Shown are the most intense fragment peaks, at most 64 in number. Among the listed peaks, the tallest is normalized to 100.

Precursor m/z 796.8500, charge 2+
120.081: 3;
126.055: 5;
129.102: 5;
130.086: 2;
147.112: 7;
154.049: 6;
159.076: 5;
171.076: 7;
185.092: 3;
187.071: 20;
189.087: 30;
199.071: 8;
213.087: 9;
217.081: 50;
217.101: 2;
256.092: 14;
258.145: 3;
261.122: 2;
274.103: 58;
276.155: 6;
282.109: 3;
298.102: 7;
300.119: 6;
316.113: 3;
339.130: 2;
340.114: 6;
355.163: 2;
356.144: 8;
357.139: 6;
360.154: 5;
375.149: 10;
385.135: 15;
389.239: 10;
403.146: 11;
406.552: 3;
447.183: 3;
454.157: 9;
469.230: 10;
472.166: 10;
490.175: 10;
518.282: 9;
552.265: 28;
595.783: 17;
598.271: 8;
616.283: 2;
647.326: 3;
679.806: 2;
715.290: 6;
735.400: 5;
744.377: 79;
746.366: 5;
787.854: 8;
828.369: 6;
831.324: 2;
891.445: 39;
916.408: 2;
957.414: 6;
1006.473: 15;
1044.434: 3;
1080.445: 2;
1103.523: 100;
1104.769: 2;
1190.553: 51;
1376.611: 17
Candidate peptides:
- SEGESPDFPEELEK (prob. 0.99)
Modifications: none; Elemental formula: C68H101N15O29; Calculated monoisotopic mass: 1591.6890 Da; Measured neutral mass: 1591.685 Da; Order taken from the database: S1-E2
Peaks accounted for:
120.081: 3 "immonium F";
126.055: 5 "unknown";
129.102: 5 "y1-H2O";
130.086: 2 "y1-NH3";
147.112: 7 "y1";
154.049: 6 "unknown";
159.076: 5 "internal-EG-CO";
171.076: 7 "unknown";
185.092: 3 "internal-SP";
187.071: 20 "internal-EG";
189.087: 30 "a2";
199.071: 8 "b2-H2O";
213.087: 9 "internal-PD";
217.081: 50 "b2";
217.101: 2 "unknown";
256.092: 14 "b3-H2O";
258.145: 3 "y2-H2O";
261.122: 2 "unknown";
274.103: 58 "b3";
276.155: 6 "y2";
282.109: 3 "internal-SPD-H2O";
298.102: 7 "internal-EGE-H2O";
300.119: 6 "internal-SPD";
316.113: 3 "internal-EGE";
339.130: 2 "unknown";
340.114: 6 "unknown";
355.163: 2 "unknown";
356.144: 8 "internal-PEE";
357.139: 6 "unknown";
360.154: 5 "internal-PDF";
375.149: 10 "a4";
385.135: 15 "b4-H2O";
389.239: 10 "y3";
403.146: 11 "b4";
406.552: 3 "unknown";
447.183: 3 "internal-SPDF";
454.157: 9 "unknown";
469.230: 10 "internal-PEEL";
472.166: 10 "b5-H2O";
490.175: 10 "b5";
518.282: 9 "y4";
552.265: 28 "y9++";
595.783: 17 "y10++";
598.271: 8 "internal-PEELE";
616.283: 2 "unknown";
647.326: 3 "y5";
679.806: 2 "y12-H2O++";
715.290: 6 "internal-PDFPEE";
735.400: 5 "unknown";
744.377: 79 "y6";
746.366: 5 "unknown";
787.854: 8 "unknown";
828.369: 6 "unknown";
831.324: 2 "unknown";
891.445: 39 "y7";
916.408: 2 "unknown";
957.414: 6 "unknown";
1006.473: 15 "y8";
1044.434: 3 "unknown";
1080.445: 2 "unknown";
1103.523: 100 "y9";
1104.769: 2 "unknown";
1190.553: 51 "y10";
1376.611: 17 "y12"

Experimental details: Sample origin: Homo sapiens. The fragments were produced by HCD.